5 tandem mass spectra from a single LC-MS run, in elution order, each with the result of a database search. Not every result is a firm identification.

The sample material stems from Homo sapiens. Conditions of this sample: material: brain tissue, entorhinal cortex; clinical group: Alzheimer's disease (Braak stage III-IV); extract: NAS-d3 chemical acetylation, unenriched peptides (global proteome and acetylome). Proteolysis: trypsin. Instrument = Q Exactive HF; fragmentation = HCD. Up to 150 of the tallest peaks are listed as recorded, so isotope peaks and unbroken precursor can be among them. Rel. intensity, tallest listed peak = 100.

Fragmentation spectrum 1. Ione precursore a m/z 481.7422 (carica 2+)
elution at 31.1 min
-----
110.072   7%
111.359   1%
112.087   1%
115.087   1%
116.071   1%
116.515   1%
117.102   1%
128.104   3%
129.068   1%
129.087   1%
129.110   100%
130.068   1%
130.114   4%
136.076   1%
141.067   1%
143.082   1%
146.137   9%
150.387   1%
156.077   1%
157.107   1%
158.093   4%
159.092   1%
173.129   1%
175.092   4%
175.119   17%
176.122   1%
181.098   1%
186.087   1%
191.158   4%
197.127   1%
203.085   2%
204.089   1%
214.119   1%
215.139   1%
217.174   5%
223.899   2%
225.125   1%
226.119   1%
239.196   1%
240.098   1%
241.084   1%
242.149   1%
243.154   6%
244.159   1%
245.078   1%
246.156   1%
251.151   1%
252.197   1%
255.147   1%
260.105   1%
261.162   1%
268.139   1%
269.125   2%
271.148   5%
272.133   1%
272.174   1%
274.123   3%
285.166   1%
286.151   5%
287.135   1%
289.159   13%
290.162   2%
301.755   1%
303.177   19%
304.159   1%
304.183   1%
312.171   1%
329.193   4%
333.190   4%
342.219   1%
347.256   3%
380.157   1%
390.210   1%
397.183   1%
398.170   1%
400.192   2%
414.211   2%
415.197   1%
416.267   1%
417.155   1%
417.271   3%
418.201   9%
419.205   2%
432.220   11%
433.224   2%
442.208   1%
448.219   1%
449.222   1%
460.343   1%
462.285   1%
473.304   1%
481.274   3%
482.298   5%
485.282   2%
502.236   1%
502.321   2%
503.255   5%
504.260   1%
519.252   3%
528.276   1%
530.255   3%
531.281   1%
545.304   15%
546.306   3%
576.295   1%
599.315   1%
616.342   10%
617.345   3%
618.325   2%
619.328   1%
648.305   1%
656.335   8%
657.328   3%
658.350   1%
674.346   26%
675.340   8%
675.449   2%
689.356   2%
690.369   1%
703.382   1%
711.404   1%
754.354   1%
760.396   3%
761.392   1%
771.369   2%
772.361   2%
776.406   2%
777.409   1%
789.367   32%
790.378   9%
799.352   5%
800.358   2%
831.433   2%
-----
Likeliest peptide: MAAAVADGTR (90%)
What each peak is: immonium R-NH3 (112.087), y1-NH3 (158.093), a2 (175.092), y1 (175.119), y1 isotope (176.122), b2 (203.085), b2 isotope (204.089), b3 (274.123), y3 (333.190), y4 (448.219), y5 (519.252), y6 (618.325), y6 isotope (619.328), y7 (689.356), y8 (760.396), y9 (831.433)

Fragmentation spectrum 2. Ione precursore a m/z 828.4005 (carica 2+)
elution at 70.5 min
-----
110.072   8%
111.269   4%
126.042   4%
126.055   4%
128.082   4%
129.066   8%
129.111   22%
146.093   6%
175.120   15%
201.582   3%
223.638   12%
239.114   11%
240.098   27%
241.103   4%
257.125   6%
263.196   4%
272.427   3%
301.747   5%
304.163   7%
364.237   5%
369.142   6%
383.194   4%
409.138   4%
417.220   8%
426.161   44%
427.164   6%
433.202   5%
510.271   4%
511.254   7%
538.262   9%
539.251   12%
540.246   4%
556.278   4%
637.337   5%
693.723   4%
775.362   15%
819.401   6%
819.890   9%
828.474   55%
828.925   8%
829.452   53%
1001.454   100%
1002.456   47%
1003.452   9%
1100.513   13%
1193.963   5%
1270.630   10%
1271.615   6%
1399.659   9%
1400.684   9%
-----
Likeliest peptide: QQEGLVPEGGVEEER (99%)
What each peak is: y1 (175.120), b2-H2O (239.114), b2-NH3 (240.098), b2-NH3 isotope (241.103), b2 (257.125), y2 (304.163), b3-NH3 (369.142), int. VPEG (383.194), b4-NH3 (426.161), b4-NH3 isotope (427.164), y3 (433.202), b5-H2O (538.262), b5-NH3 (539.251), b5 (556.278), b6-H2O (637.337), y7 (775.362), parent-H2O^2+ (819.401), parent-NH3^2+ (819.890), y9 (1001.454), y9 isotope (1002.456), y9 2nd isotope (1003.452), y10 (1100.513), y12 (1270.630), y13 (1399.659)

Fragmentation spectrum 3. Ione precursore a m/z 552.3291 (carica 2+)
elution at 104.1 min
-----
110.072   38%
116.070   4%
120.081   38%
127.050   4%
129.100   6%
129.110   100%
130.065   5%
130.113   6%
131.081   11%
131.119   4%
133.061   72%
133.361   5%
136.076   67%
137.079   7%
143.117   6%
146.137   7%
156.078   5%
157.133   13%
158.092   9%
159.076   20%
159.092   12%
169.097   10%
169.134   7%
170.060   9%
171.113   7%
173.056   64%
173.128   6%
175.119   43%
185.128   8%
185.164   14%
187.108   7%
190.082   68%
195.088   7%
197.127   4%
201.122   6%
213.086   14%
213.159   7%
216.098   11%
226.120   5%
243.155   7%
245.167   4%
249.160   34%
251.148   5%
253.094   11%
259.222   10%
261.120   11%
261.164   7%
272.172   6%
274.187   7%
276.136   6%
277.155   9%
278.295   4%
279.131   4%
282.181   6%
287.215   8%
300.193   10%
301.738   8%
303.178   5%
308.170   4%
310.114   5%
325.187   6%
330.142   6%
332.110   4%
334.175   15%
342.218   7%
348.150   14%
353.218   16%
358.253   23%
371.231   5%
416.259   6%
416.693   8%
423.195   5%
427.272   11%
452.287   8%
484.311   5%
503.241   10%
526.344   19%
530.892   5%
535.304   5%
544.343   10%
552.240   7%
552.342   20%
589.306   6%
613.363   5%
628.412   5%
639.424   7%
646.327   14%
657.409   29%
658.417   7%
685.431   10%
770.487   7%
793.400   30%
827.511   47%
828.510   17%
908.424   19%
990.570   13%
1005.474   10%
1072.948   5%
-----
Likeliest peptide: LYGILQLQR (90%)
What each peak is: immonium Y (136.076), immonium Y isotope (137.079), y1-NH3 (158.092), y1 (175.119), a2 (249.160), b2 (277.155), y2 (303.178), b3 (334.175), y3 (416.259), y5 (657.409), y5 isotope (658.417), y6 (770.487), y7 (827.511), y7 isotope (828.510), y8 (990.570)

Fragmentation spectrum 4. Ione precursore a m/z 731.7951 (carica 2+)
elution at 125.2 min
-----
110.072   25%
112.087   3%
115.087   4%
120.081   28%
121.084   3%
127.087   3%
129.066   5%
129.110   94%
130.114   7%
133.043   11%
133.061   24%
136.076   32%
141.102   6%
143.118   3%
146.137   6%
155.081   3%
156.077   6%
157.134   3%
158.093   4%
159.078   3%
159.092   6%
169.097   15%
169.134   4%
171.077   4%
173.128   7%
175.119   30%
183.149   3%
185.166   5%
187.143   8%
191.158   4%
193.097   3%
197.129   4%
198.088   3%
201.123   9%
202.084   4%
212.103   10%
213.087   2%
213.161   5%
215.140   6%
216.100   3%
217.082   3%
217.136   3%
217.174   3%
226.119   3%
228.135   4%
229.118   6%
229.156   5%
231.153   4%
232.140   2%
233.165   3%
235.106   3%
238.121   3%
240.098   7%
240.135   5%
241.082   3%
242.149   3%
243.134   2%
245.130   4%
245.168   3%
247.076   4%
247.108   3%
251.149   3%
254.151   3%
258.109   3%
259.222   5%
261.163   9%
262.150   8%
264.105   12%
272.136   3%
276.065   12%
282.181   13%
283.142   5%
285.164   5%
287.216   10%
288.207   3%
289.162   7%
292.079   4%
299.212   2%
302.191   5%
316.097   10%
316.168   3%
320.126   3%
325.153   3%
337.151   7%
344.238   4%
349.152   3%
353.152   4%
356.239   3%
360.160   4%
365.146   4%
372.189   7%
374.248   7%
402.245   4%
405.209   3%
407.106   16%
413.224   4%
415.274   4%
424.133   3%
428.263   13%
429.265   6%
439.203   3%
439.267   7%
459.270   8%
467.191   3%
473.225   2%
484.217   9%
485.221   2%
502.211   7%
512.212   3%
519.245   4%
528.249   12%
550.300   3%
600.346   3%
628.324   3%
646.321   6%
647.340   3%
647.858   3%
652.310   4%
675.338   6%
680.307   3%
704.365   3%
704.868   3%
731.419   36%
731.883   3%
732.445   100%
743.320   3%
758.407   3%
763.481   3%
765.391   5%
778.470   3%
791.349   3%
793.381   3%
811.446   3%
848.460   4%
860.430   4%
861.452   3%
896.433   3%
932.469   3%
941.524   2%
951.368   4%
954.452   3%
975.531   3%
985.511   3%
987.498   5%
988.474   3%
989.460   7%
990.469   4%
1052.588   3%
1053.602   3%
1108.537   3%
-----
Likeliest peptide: FSGGYPALMDC[+57.0215]MN (70%); anything else (30%)
What each peak is: immonium F (120.081), immonium F isotope (121.084), immonium C(cam) (133.043), y1 (133.061), immonium Y (136.076), b2 (235.106), y2-NH3 (247.076), y2 (264.105), b4 (349.152), y3-NH3 (407.106), y3 (424.133), a5 (484.217), a5 isotope (485.221), b5 (512.212), a7 (652.310), b7 (680.307), a8 (765.391), b8 (793.381), y8 (951.368)

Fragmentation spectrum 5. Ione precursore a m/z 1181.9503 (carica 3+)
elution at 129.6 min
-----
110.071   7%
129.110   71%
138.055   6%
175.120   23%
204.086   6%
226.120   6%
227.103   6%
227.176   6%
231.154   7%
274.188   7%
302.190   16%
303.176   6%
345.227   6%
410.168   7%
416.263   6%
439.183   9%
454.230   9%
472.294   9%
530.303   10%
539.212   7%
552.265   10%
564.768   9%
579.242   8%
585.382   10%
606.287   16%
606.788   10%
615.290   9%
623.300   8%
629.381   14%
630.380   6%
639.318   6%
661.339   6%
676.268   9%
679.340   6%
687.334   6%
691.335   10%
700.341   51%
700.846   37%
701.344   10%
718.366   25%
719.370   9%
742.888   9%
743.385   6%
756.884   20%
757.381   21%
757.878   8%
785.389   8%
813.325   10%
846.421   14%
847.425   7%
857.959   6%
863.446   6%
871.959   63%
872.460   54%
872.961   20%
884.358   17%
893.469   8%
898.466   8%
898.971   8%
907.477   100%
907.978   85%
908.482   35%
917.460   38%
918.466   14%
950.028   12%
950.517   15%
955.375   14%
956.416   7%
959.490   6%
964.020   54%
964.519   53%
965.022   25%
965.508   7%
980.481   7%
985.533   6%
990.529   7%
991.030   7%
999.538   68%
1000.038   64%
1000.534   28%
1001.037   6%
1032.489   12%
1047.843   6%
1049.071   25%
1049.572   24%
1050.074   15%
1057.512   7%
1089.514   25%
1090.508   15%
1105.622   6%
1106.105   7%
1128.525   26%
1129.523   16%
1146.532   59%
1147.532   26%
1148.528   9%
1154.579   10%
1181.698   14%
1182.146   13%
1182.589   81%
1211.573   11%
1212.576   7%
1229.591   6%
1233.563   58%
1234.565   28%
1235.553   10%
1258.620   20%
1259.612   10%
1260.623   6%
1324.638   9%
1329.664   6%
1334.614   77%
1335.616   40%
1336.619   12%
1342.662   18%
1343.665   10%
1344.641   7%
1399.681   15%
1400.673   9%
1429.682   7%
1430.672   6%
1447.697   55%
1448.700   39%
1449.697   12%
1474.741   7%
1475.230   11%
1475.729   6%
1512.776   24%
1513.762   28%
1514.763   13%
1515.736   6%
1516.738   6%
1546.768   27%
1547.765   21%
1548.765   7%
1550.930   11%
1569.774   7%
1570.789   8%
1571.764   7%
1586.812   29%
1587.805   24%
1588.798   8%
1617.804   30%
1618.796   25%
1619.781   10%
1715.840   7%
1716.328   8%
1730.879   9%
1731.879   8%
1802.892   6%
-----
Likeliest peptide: MTHEEHHAAKTLGIGKAIAVLTSGGDAQGMNAAVR isolated at M+1 (90%)
What each peak is: immonium H (110.071), y1 (175.120), y2 (274.188), y3 (345.227), y4 (416.263), y5 (530.303), y12-H2O^2+ (564.768), y6 (661.339), y7 (718.366), y7 isotope (719.370), y8 (846.421), y8 isotope (847.425), b7-H2O (884.358), b17-NH3^2+ (898.466), b17-NH3^2+ isotope (898.971), y9 (917.460), y9 isotope (918.466), b8-H2O (955.375), y20^2+ (965.508), b19-NH3^2+ (990.529), b19-NH3^2+ isotope (991.030), y10 (1032.489), y11 (1089.514), y11 isotope (1090.508), y12-H2O (1128.525), y12-H2O isotope (1129.523), y12 (1146.532), y12 isotope (1147.532), y12 2nd isotope (1148.528), y13 (1233.563), y13 isotope (1234.565), y14 (1334.614), y14 isotope (1335.616), y14 2nd isotope (1336.619), y15-H2O (1429.682), y15 (1447.697), y15 isotope (1448.700), y15 2nd isotope (1449.697), y16 (1546.768), y16 isotope (1547.765), y16 2nd isotope (1548.765), y17 (1617.804), y17 isotope (1618.796), y18 (1730.879), y18 isotope (1731.879)